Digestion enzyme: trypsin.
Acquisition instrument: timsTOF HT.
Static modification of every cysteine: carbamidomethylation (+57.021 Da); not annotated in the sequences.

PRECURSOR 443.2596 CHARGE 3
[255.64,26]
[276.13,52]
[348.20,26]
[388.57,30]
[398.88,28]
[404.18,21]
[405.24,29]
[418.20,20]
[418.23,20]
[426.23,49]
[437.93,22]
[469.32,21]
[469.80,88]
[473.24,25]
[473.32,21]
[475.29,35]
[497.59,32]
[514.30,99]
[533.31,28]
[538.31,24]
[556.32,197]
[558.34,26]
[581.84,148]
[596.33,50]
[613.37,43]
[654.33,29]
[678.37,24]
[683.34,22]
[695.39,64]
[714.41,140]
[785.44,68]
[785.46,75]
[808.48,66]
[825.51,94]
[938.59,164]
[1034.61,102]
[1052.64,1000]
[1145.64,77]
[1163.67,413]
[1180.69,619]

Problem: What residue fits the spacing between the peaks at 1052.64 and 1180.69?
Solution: Observed difference: 128.05. Matching residue: glutamine (Q). Residue mass: 128.06.

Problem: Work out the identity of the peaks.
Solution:
276.13,b(2)
348.20,y(6)-NH3++
469.80,y(8)++
556.32,y(5)
695.39,y(6)-NH3
808.48,y(7)-NH3
825.51,y(7)
938.59,y(8)
1052.64,y(9)
1163.67,y(10)-NH3
1180.69,y(10)

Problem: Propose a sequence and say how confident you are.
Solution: FQNLLRPGVQR
Estimated confidence: secure
Runners-up: none

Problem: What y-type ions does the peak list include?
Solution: y5, y7, y8, y9 and y10.

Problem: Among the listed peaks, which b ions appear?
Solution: b2.

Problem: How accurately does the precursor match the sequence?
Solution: Calc. m/z 443.2580, error +3.7 ppm.